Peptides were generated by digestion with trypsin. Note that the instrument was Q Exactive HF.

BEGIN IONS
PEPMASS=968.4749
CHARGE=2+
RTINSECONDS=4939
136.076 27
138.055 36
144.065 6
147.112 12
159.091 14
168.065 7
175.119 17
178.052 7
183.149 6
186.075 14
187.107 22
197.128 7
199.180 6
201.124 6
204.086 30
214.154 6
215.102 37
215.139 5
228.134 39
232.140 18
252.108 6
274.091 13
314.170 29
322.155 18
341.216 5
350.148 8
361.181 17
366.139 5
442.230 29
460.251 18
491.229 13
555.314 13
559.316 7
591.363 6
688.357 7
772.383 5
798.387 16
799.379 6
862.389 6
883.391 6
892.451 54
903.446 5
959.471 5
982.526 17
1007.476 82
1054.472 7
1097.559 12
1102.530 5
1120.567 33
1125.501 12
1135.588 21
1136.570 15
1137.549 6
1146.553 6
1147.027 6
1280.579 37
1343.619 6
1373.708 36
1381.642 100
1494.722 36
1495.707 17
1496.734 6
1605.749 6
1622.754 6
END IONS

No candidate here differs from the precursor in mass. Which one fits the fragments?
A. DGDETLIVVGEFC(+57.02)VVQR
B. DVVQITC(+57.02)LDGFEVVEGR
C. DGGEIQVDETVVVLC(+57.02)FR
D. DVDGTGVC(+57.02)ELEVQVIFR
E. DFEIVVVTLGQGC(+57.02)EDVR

B.

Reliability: almost certain
Identified fragments: 175.119 (y1); 187.107 (a2); 197.128 (IT-H2O internal); 215.102 (b2); 215.139 (IT internal); 228.134 (VQ internal); 232.140 (y2); 314.170 (b3); 341.216 (VQI internal); 361.181 (y3); 442.230 (b4); 460.251 (y4); 555.314 (b5); 559.316 (y5); 688.357 (y6); 798.387 (b7-H2O); 892.451 (y8); 959.471 (parent-H2O^2+); 1007.476 (y9); 1120.567 (y10); 1280.579 (y11); 1381.642 (y12); 1494.722 (y13); 1605.749 (y14-NH3); 1622.754 (y14)